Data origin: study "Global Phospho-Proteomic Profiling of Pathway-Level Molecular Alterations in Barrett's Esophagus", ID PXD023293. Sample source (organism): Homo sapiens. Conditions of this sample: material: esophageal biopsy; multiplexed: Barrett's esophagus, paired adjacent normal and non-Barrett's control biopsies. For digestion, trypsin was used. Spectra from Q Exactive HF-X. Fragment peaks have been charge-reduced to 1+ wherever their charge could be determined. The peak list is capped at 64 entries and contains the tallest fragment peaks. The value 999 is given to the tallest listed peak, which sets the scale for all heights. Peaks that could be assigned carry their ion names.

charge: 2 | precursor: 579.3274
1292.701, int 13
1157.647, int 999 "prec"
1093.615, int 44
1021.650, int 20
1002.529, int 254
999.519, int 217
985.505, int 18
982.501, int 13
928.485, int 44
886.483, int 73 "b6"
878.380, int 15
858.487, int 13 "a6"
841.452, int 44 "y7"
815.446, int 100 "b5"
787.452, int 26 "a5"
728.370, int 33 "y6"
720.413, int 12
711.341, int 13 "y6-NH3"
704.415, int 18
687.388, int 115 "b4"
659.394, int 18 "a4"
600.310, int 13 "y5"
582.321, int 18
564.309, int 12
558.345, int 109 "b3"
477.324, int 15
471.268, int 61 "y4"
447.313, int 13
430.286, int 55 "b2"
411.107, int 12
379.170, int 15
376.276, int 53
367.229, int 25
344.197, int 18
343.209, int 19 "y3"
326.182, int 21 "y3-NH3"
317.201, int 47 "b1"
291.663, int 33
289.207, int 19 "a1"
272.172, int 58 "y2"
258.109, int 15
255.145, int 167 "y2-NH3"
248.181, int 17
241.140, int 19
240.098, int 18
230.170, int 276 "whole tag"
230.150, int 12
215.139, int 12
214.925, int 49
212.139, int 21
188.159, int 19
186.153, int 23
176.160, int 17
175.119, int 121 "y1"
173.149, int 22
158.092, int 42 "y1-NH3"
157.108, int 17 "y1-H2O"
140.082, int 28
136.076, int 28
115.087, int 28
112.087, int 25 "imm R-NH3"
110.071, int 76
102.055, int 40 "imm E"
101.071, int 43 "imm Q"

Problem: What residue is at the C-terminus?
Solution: Arginine (R).

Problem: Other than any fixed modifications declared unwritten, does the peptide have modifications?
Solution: Yes. Present: a TMT 6/10/11-plex tag on the N-terminus.

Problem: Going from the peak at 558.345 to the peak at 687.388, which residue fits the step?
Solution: Peak-to-peak difference 129.043; matches glutamate (E), residue mass 129.043.

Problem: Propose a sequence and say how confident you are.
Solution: (tmt)-SLQEQAPR (99%)

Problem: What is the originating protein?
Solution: NEDD4-binding protein 3 (N4BP3, O15049), residues 428 to 435.

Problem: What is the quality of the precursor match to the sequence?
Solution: The expected m/z is 579.3274, making the error -0.1 ppm.

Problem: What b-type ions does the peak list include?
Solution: b1, b2, b3, b4, b5 and b6.